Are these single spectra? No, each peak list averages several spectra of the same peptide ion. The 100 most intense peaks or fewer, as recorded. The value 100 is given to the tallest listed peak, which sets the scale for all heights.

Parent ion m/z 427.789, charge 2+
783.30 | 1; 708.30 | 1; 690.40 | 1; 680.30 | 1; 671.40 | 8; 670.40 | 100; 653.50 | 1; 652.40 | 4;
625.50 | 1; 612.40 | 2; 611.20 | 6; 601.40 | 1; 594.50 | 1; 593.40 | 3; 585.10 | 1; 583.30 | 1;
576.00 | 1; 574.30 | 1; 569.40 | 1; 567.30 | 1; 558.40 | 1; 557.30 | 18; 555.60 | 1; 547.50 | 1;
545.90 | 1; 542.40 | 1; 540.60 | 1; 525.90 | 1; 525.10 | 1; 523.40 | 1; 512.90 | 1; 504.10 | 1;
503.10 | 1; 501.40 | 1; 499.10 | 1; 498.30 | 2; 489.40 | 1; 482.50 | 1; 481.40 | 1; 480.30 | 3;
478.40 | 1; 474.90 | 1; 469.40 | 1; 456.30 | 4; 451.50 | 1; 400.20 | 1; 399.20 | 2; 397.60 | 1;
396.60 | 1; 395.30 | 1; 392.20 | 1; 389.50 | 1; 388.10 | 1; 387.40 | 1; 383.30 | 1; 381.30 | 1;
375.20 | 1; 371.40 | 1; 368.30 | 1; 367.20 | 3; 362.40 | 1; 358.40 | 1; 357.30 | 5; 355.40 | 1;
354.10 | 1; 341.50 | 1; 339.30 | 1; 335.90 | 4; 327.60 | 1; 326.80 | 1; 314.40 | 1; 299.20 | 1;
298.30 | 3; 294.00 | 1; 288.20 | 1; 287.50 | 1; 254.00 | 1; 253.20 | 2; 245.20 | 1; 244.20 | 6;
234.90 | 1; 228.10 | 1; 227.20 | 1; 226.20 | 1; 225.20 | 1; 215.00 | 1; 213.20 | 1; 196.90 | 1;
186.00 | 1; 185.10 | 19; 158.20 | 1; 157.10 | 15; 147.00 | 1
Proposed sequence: AILTVLPK
Confidence: 99%
PTMs: none
Matched intensity: 82%
Cleavages seen: 5 of 7
Source protein: Probable T-complex protein 1 subunit theta (cct8, P78921)
Protein's organism: Schizosaccharomyces pombe
Labelled peaks: a2 157.10 | b2 185.10 | y2 244.20 | b3 298.30 | y6^2 335.90 | y3 357.30 | y3 isotope 358.40 | b4 399.20 | b4 isotope 400.20 | y4 456.30 | b5-18 480.30 | b5-18 isotope 481.40 | b5 498.30 | b5 isotope 499.10 | y5 557.30 | y5 isotope 558.40 | b6-18 593.40 | b6-18 isotope 594.50 | y6-18 652.40 | y6-18 isotope 653.50 | y6 670.40 | y6 isotope 671.40

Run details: Organism: Schizosaccharomyces pombe. The method of fragmentation was CID. Fragment m/z values are accurate only to about 0.5.